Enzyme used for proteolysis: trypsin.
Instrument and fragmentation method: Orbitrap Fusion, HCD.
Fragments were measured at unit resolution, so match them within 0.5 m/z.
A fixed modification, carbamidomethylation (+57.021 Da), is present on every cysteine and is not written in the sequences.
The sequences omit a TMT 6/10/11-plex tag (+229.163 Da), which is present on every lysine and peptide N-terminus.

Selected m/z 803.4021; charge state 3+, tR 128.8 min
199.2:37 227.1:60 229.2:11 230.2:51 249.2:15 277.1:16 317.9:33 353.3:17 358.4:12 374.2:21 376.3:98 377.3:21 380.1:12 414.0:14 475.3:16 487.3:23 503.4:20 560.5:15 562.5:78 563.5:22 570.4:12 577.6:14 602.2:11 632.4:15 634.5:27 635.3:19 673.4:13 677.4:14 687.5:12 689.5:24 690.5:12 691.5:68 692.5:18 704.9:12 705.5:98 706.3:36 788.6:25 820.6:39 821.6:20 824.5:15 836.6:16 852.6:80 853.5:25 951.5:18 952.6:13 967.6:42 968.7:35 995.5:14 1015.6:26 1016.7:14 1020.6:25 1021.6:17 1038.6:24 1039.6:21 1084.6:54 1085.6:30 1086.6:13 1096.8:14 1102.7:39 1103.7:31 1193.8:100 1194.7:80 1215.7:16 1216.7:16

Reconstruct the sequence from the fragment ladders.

The precursor at m/z 803.4021 with charge 3+ has a neutral mass of 2407.184 Da.

We read the y series from the C-terminus, starting from water plus a proton (19.018):
y1 376.3: +357.3 = K(+229.16)
y2 562.5: +186.2 = W
y3 691.5: +129.0 = E
y4 820.6: +129.1 = E
y5 967.6: +147.0 = F
y6 1096.8: +129.2 = E
y7 1193.8: +97.0 = P
How far from the last y ion to MH+? 1214.4 = a gap that this step does not resolve

Series: b; read from: N-terminus; start: a proton (1.007):
b2 487.3: +486.3 = perhaps A + W, or C(+57.02) + P, or E + Q, or R + T, after taking off the terminal +229.16 (order unknown)
b3 634.5: +147.2 = a gap consistent with F, or M(+15.99)
b4 705.5: +71.0 = A
b6 1015.6: +310.1 = perhaps F + Y, or M(+15.99) + Y (order unknown)
b7 1102.7: +87.1 = S
b8 1215.7: +113.0 = L/I

Together the steps give (486.3 Da)(147.2 Da)A(310.1 Da)SLPEFEEWK, with each open stretch written as its mass. Any L could be I.

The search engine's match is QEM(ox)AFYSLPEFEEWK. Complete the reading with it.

Gap 486.3 -> (tmt)-QE (486.264)
Gap 147.2 -> M(ox) (147.035)
Gap 310.1 -> FY (310.132)
The peptide's calculated mass is 2407.181 Da.

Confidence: 99%
Annotation:
* 1193.8 = y7
* 376.3 = y1
* 705.5 = b4
* 1194.7 = y7 iso1
* 852.6 = b5 or y11++
* 562.5 = y2
* 691.5 = y3
* 1084.6 = b7-H2O
* 967.6 = y5
* 820.6 = y4
* 1102.7 = b7
* 706.3 = b4 iso1
* 1103.7 = b7 iso1
* 1085.6 = b7-H2O iso1
* 634.5 = b3
* 1015.6 = b6
* 487.3 = b2
* 563.5 = y2 iso1
* 377.3 = y1 iso1
* 821.6 = y4 iso1
* 692.5 = y3 iso1
* 1215.7 = b8
* 824.5 = a5
* 1096.8 = y6
* 1016.7 = b6 iso1
* 687.5 = b4-H2O
* 358.4 = b1 or y1-H2O